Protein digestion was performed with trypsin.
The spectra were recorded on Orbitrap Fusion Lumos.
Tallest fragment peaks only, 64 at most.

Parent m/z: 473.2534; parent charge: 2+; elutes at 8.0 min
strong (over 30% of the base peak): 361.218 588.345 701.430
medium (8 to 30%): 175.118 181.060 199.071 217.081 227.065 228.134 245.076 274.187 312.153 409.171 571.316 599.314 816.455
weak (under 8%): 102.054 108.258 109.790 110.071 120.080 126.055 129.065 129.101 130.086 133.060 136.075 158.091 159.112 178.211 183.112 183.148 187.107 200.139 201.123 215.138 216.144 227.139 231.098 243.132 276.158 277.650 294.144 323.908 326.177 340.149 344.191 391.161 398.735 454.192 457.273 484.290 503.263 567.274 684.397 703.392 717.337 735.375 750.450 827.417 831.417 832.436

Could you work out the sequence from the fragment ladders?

At charge 2+, a precursor m/z of 473.2534 gives a neutral mass of 944.492 Da.

y series, C-terminal end first, starting from the mass of water plus a proton (19.018):
y1 175.118: +156.100 = R
y2 274.187: +99.069 = V
y3 361.218: +87.031 = S
y5 588.345: +227.127 = perhaps A + R, or L/I + N, or Q + V (order unknown)
y6 701.430: +113.085 = L/I
y7 816.455: +115.025 = D
From the last y ion up to MH+: 129.04 = E

That gives EDL<gap 227.127>SVR; these steps do not settle the rest. Leu and Ile weigh the same, so both are written L.

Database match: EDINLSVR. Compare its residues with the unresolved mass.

227.127 Da is NL, whose residues add up to 227.127.
Whole peptide: calculated 944.493 Da, measured 944.492.

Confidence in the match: near certain, 99%
Fragment annotation: 102.05 a1, 158.09 y1-NH3, 159.11 int(SV-CO), 175.12 y1, 183.11 int(LS-H2O), 187.11 int(SV), 200.14 int(IN-CO), 201.12 int(LS), 217.08 a2, 227.07 b2-H2O, 228.13 int(IN), 245.08 b2, 274.19 y2, 340.15 b3-H2O, 344.19 y3-NH3, 361.22 y3, 454.19 b4-H2O, 457.27 y4-NH3, 567.27 b5-H2O, 571.32 y5-NH3, 588.35 y5, 684.40 y6-NH3, 701.43 y6, 816.46 y7